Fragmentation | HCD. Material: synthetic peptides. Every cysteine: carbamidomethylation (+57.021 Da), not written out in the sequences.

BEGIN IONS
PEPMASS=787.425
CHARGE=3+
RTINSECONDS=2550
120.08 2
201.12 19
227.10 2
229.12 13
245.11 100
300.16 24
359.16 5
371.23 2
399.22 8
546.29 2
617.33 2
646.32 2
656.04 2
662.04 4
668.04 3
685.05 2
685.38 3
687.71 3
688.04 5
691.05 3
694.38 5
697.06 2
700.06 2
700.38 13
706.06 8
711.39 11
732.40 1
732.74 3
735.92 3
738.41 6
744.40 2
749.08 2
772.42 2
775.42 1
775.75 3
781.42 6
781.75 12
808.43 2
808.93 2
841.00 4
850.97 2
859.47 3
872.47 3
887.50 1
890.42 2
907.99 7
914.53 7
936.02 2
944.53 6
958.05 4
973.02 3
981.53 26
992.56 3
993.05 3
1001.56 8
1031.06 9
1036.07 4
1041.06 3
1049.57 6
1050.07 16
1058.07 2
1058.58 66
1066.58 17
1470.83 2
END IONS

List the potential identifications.
1. DIAVFAKQIRAEKPLFSSNPE (99%)

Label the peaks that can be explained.
245.11: y2
1058.58: b19 2+
981.53: y17 2+
300.16: b3
201.12: a2
1066.58: y19 2+
1050.07: b19-NH3 2+
229.12: b2
781.75: precursor-NH3 3+
711.39: y19 3+
1031.06: y18 2+
399.22: b4
1001.56: b18 2+
914.53: b16 2+
907.99: y16 2+
781.42: precursor-H2O 3+
1049.57: b19-H2O 2+
359.16: y3
688.04: y18 3+ 13C
958.05: b17 2+
841.00: b15 2+
872.47: y15 2+
993.05: b18-NH3 2+
735.92: b13 2+
992.56: b18-H2O 2+
687.71: y18 3+
973.02: y17-NH3 2+
749.08: y20 3+
646.32: int. PLFSSN
1058.07: y19-NH3 2+
120.08: imm(F)
808.93: y14 2+ 13C
371.23: a4
808.43: y14 2+
890.42: y8
1470.83: b13
617.33: b6
546.29: b5
227.10: y2-H2O
744.40: y13 2+